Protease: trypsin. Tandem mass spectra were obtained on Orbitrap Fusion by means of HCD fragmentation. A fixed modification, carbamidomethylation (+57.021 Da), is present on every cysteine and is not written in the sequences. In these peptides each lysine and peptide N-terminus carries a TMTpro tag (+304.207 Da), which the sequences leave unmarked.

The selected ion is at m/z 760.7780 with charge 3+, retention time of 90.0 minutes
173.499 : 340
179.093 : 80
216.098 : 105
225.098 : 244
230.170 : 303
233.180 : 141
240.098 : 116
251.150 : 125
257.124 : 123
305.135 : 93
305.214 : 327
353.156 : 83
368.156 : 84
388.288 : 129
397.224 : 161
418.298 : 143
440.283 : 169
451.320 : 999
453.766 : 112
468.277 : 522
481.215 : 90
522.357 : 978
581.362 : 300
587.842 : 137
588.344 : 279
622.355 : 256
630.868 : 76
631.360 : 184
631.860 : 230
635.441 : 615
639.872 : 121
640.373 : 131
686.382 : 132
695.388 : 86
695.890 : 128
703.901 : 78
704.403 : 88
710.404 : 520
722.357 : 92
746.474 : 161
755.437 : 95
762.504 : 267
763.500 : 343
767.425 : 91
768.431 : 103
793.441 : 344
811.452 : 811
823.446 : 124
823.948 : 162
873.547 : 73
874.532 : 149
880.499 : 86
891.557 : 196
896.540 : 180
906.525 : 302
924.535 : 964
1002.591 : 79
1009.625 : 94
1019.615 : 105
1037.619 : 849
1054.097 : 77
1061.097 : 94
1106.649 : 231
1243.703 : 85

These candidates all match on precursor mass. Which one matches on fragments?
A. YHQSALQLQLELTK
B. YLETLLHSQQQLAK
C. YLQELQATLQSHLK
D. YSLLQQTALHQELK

B fits best. Match counts for b and y ions: 2 for A, 19 for B, 3 for C and 2 for D.

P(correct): 99%
Ions assigned: 216.098 -> SQ internal, 225.098 -> HS internal, 251.150 -> LH internal, 257.124 -> QQ internal, 305.214 -> intact tag, 353.156 -> HSQ internal, 440.283 -> a1, 451.320 -> y1, 468.277 -> b1, 481.215 -> HSQQ internal, 522.357 -> y2, 581.362 -> b2, 587.842 -> b7^2, 622.355 -> y8^2, 631.360 -> b8^2, 631.860 -> b8^2 isotope, 635.441 -> y3, 686.382 -> b9-H2O^2, 695.388 -> b9^2, 695.890 -> b9^2 isotope, 710.404 -> b3, 746.474 -> y4-NH3, 763.500 -> y4, 793.441 -> b4-H2O, 811.452 -> b4, 823.446 -> b11^2, 823.948 -> b11^2 isotope, 874.532 -> y5-NH3, 891.557 -> y5, 896.540 -> a5, 906.525 -> b5-H2O, 924.535 -> b5, 1002.591 -> y6-NH3, 1009.625 -> a6, 1019.615 -> y6, 1037.619 -> b6, 1106.649 -> y7, 1243.703 -> y8